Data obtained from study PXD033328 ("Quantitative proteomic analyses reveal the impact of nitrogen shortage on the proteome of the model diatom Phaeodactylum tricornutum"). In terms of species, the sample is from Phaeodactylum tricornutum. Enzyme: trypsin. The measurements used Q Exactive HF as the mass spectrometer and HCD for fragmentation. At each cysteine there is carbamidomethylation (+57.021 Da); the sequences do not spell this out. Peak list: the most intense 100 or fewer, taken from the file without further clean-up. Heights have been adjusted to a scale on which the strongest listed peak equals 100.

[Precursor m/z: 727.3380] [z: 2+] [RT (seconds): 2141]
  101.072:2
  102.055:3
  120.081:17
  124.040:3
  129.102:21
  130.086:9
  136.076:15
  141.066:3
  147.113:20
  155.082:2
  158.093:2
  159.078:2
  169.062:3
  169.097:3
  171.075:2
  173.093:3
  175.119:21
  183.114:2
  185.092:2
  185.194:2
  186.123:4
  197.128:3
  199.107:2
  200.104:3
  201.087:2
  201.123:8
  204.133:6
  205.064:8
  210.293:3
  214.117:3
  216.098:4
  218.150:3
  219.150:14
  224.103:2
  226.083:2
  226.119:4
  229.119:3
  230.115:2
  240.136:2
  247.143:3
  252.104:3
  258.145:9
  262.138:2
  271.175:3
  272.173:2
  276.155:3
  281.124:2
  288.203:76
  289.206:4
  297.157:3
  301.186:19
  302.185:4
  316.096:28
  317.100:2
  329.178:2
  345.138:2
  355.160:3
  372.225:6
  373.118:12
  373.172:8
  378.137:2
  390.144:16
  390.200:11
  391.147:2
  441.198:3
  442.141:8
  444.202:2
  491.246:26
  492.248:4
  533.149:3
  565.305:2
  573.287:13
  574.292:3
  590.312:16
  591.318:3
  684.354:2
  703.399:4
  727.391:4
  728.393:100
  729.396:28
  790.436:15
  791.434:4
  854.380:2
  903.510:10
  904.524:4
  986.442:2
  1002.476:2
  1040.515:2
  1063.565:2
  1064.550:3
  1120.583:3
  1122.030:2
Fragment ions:
147.113	y1
276.155	y2
390.200	y3
491.246	y4
590.312	y5
703.399	y6
790.436	y7
903.510	y8
1063.565	y9
1120.583	y10
129.102	y1-H2O
130.086	y1-NH3
258.145	y2-H2O
373.172	y3-NH3
573.287	y5-NH3
169.062	b2-H2O
316.096	b3-H2O
373.118	b4-H2O
533.149	b5-H2O
102.055	a1
159.078	a2
345.138	internal TNE
317.100	b3-H2O 13C
492.248	y4 13C
574.292	y5-NH3 13C
591.318	y5 13C
791.434	y7 13C
Ranking:
#1 EGM(ox)GCLSLVTNEK	99%
Elemental formula: C58H100N16O23S2; Theoretical neutral mass: 1452.6589 Da; Mass error: +1.8 ppm; Matched intensity: 33%; Backbone bonds with an ion: 10 of 12; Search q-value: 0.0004; Organism: Phaeodactylum tricornutum; Neutral mass: 1452.661 Da